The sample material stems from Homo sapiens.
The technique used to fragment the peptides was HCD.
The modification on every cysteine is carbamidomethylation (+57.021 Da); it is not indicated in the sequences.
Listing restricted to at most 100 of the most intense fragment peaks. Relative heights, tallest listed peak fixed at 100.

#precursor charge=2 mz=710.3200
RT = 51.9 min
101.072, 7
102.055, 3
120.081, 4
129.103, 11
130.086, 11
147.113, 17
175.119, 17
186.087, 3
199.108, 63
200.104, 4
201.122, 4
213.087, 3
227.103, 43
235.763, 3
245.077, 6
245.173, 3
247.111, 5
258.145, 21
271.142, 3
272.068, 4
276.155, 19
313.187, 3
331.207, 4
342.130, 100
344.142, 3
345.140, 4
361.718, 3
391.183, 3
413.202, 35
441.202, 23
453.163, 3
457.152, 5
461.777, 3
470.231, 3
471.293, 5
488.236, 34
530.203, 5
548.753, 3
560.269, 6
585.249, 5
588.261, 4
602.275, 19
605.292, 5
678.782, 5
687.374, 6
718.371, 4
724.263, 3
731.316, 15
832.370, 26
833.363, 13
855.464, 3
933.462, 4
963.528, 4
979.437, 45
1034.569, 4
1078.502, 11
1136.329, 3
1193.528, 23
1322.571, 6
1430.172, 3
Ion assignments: 147.11: y1+ | 276.16: y2+ | 391.18: y3+ | 488.24: y4+ | 602.28: y5+ | 731.32: y6+ | 832.37: y7+ | 979.44: y8+ | 1078.50: y9+ | 1193.53: y10+ | 1322.57: y11+ | 227.10: b2+ | 342.13: b3+ | 441.20: b4+ | 588.26: b5+ | 129.10: y1-H2O+ | 130.09: y1-NH3+ | 258.15: y2-H2O+ | 470.23: y4-H2O+ | 585.25: y5-NH3+ | 199.11: a2+ | 413.20: a4+ | 560.27: a5+ | 213.09: internal PD | 245.08: internal ED | 344.14: internal EDV | 345.14: internal TEN | 102.06: immonium E | 120.08: immonium F
Interpretation: PEDVFTENPDEK
Probability correct: 99%
Modified residues: none
Calculated mass: 1418.6202 Da
Precursor error: +3.7 ppm
Intensity explained: 79%
Order taken from the database: none